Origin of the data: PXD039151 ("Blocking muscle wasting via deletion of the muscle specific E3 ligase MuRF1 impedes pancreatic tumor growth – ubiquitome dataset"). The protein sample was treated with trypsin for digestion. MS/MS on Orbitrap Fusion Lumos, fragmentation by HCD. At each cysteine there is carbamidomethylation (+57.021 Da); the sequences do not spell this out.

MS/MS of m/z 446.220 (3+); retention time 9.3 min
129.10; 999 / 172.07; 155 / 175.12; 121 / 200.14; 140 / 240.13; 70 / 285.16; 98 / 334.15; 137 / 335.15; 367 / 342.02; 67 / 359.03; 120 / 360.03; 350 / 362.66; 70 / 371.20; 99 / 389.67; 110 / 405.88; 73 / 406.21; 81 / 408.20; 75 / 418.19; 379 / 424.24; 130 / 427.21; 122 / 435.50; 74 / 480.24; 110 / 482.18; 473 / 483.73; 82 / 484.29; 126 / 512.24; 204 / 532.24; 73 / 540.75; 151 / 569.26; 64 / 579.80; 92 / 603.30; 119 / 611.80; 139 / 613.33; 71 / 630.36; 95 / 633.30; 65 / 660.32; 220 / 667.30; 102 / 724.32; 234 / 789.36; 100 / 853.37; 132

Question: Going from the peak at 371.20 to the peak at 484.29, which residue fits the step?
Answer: The match is leucine or isoleucine (L/I): gap 113.09, residue mass 113.08.

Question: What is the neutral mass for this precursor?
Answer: The neutral mass is 1335.638 Da, from (m/z − 1.00728) × 3.

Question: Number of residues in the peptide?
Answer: Residues: 10.

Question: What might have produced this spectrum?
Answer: AKGNLEK(gg)M(ox)CR 99%

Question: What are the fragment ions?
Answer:
m/z 172.07: internal GN
m/z 175.12: y1
m/z 200.14: b2
m/z 240.13: b3-NH3
m/z 285.16: internal GNL
m/z 335.15: y2
m/z 362.66: y4^2
m/z 371.20: b4
m/z 418.19: y5-H2O^2
m/z 482.18: y3
m/z 483.73: y6^2
m/z 484.29: b5
m/z 532.24: y7-NH3^2
m/z 540.75: y7^2
m/z 569.26: y8^2
m/z 613.33: b6
m/z 633.30: y9^2
m/z 660.32: y4-CH4SO
m/z 724.32: y4
m/z 789.36: y5-CH4SO
m/z 853.37: y5

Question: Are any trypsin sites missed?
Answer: Count: 1. Location: after K2.

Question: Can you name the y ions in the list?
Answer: y1, y2, y3, y4, y5, y6, y7, y8 and y9.

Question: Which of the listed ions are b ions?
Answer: b2, b4, b5 and b6.